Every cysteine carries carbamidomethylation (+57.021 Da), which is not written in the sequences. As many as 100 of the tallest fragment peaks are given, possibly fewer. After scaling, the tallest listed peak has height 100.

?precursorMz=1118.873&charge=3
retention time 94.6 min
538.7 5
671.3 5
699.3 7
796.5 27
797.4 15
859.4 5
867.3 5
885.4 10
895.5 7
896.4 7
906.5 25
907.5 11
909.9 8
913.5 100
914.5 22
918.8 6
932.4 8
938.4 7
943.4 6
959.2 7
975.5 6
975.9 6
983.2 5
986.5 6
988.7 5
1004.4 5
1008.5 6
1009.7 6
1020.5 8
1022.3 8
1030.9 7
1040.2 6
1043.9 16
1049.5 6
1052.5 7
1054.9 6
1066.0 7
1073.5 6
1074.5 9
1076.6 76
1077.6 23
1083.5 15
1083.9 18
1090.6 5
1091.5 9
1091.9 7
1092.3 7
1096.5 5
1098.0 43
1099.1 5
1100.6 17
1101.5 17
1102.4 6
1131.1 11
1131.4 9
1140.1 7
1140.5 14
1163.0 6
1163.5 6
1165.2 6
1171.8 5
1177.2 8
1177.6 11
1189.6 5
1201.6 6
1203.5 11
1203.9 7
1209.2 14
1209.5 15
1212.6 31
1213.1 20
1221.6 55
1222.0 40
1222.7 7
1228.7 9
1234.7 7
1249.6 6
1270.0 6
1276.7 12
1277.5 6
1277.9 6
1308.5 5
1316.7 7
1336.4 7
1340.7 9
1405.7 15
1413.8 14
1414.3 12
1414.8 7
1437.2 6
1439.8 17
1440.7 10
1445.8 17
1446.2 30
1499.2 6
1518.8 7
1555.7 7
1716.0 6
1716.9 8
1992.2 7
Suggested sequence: ASHFIDGEYVEDTDGTVIESLYPATGEVIAR
Reliability: 90%
Formula: C148H224N36O53
Theoretical neutral mass: 3353.5939 Da
Measured neutral mass: 3353.597 Da
Ions assigned: 913.5 [y9]; 1076.6 [y10]; 1221.6 [b22^2]; 1212.6 [b22-H2O^2]; 1077.6 [y10 13C]; 914.5 [y9 13C]; 1083.9 [b20^2]; 1101.5 [b10-H2O]; 1405.7 [y13]; 1140.5 [b21^2]; 1276.7 [y12]; 1131.1 [b21-H2O^2]; 1074.5 [b20-H2O^2]; 1091.5 [a10]; 1020.5 [b9]; 909.9 [b17-H2O^2]; 896.4 [y9-NH3]; 1518.8 [y14]; 895.5 [y9-H2O]; 1992.2 [y19]; 1040.2 [b19^2]; 1249.6 [y23^2]; 975.5 [b18^2]; 1277.5 [y12 13C]; 1270.0 [b23^2]; 1102.4 [b10-H2O 13C]; 671.3 [b6]; 1189.6 [y11]

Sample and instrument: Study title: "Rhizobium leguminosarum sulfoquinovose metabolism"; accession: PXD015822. This one is from Rhizobium cf. leguminosarum. Experimental condition: material: whole cell lysate; treatment: sulfoquinovose. The protein sample was treated with trypsin for digestion. The instrument was LTQ Orbitrap Elite, and the fragmentation method was CID. Fragment tolerance: 0.5 m/z.